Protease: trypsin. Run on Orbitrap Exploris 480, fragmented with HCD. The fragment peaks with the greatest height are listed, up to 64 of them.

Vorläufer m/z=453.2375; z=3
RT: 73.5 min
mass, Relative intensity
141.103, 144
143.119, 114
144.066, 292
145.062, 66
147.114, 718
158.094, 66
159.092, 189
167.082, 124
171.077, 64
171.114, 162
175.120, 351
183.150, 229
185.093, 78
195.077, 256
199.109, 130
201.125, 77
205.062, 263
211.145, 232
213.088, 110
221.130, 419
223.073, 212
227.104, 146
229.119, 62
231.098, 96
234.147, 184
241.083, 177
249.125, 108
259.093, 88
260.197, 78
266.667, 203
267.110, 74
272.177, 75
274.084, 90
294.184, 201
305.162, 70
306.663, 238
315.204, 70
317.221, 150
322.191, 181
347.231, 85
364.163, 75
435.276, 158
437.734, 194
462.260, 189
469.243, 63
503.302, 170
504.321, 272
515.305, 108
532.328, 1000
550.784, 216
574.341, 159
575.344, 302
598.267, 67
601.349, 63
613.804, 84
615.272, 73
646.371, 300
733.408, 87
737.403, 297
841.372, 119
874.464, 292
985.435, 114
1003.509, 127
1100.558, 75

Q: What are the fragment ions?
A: a2 = 143.119; y1 = 147.114; Imm-W = 159.092; b2 = 171.114; y2 = 260.197; y3 = 317.221; PEH internal = 364.163; y7²⁺ = 437.734; y4 = 503.302; y9²⁺ = 550.784; y5 = 574.341; PEHYA internal = 598.267; y11-H2O²⁺ = 613.804; y6 = 737.403; y7 = 874.464; y8 = 1003.509; y9 = 1100.558

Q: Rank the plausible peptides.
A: IGSPEHYAWGIK
Reliability: very strong

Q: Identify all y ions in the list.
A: y1, y2, y3, y4, y5, y6, y7, y8 and y9.

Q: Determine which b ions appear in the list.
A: b2.

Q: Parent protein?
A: Low molecular mass lipoprotein 3 (LP3, Q00802), residues 243 to 254; number of other genes with the same peptide: 4.